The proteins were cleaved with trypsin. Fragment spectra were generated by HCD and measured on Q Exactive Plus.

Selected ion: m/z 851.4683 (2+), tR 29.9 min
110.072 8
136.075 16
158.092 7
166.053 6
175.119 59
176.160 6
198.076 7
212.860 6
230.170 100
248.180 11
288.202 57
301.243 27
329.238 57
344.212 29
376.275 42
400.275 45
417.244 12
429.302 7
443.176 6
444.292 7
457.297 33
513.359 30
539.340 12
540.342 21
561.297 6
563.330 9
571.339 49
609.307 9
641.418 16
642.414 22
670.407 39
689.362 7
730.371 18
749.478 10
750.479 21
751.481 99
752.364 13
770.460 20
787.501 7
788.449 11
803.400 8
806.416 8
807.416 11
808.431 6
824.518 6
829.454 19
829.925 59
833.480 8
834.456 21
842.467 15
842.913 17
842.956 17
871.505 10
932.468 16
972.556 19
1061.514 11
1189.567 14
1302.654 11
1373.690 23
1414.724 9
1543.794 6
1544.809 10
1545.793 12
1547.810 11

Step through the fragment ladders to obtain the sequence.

Neutral mass 1700.922 Da (precursor m/z 851.4683, 2+).

y series (read from the C-terminus; start 19.018, water plus a proton):
y1 175.119: +156.101 = R
y2 288.202: +113.083 = L/I
y3 417.244: +129.042 = E
y? 730.371: +313.127 = an unresolved gap
y? 932.468: +202.097 = a gap consistent with A + M, or T + T
y? 1061.514: +129.046 = E
y? 1189.567: +128.053 = Q
y? 1302.654: +113.087 = L/I
y? 1373.690: +71.036 = A
The gap from the last y ion to the whole peptide (MH+) is 328.24, which corresponds to V with the terminal +229.16

In the b series, reading runs from the N-terminus and begins at a proton (1.007):
b1 329.238: +328.231 = V with the terminal +229.16
b2 400.275: +71.037 = A
b3 513.359: +113.084 = L/I
b4 641.418: +128.059 = Q
b5 770.460: +129.042 = E
b6 871.505: +101.045 = T
b7 972.556: +101.051 = T
b? 1414.724: +442.168 = an unresolved gap
From the last b ion to the whole peptide (MH+ - H2O): 269.19 = a gap consistent with L/I + R

Sequence with mass gaps: [+229.1629]-VALQETT(313.127 Da)ELR. Each L may be isoleucine.

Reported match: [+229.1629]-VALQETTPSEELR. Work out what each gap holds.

313.127 = PSE (calculated 313.127)
Peptide mass: 1700.915 Da (calculated).

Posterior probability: 99%
Peak identities:
intact tag: 230.170
y1: 175.119
y2: 288.202
b1: 329.238
b2: 400.275
b3: 513.359
a1: 301.243
y12: 1373.690
b5: 770.460
b7: 972.556
y6: 730.371
precursor-NH3++: 842.956
b4: 641.418
y8: 932.468
y10: 1189.567
y3: 417.244
y11: 1302.654
y9: 1061.514
b6: 871.505
b11: 1414.724
y1-NH3: 158.092
internal PSEE: 443.176